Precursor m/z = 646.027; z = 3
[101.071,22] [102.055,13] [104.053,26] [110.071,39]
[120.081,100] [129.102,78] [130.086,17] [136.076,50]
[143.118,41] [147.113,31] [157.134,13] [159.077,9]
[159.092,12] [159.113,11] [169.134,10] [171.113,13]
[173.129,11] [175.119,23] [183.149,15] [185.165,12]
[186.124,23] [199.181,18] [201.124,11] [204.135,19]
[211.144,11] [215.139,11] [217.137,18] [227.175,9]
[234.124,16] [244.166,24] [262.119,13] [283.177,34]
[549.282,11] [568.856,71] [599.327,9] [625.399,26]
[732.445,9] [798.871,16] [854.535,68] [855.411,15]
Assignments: [(101.071, "immonium Q"), (102.055, "immonium E"), (104.053, "immonium M"), (120.081, "immonium F"), (129.102, "y1-H2O+"), (130.086, "y1-NH3+"), (147.113, "y1+"), (201.124, "y2-NH3+"), (234.124, "a2+"), (262.119, "b2+"), (732.445, "y7+")]
Leading candidate: FNQIGSLTETLAAIKMAK - low, 60%

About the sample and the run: Peptides were generated by digestion with trypsin. Fragmentation used: HCD.